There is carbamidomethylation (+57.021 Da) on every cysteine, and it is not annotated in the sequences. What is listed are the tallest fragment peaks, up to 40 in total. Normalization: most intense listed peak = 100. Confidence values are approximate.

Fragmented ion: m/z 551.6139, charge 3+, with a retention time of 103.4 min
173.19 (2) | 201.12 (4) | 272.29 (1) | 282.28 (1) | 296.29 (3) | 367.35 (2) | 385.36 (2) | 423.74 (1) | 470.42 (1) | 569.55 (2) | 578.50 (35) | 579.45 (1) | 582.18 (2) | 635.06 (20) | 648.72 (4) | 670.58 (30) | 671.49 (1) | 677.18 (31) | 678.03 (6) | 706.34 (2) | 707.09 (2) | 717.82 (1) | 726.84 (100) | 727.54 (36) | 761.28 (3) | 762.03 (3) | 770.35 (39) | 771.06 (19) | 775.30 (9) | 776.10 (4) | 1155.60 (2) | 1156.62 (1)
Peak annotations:
- 726.84: y13 2+
- 770.35: y14 2+
- 578.50: y10 2+
- 670.58: y12 2+
- 635.06: y11 2+
- 201.12: b2
- 296.29: b3-H2O
- 385.36: b4
- 569.55: y10-H2O 2+
- 367.35: b4-H2O
- 1155.60: y10
- 1156.62: y10 isotope
Interpretation: ISLALPGEAEDHSWK (prob. 90%)
Modified residues: none; Molecular formula: C74H113N19O24; Calculated monoisotopic mass: 1651.8206 Da; Precursor error: -0.4 ppm; Matched intensity: 64%; Bond coverage: 5 of 14; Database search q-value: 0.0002; Protein: 30S ribosomal protein S1 (B9G79_12765, A0A1Z3NA98); Residues: 360-374; Species: Bdellovibrio bacteriovorus; Precursor neutral mass: 1651.820 Da; Residues the ladder does not order: P6-K15

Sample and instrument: Sample conditions: organism: Bdellovibrio bacteriovorus; material: cells; extract: sucrose gradient top fraction (soluble cytosolic proteins); method: LTQ Orbitrap Velos, CID, 120 min stepped gradient. The peptides come from proteins digested with trypsin. The fragments were produced by CID. Low-resolution MS/MS; allow 0.5 m/z on fragment masses.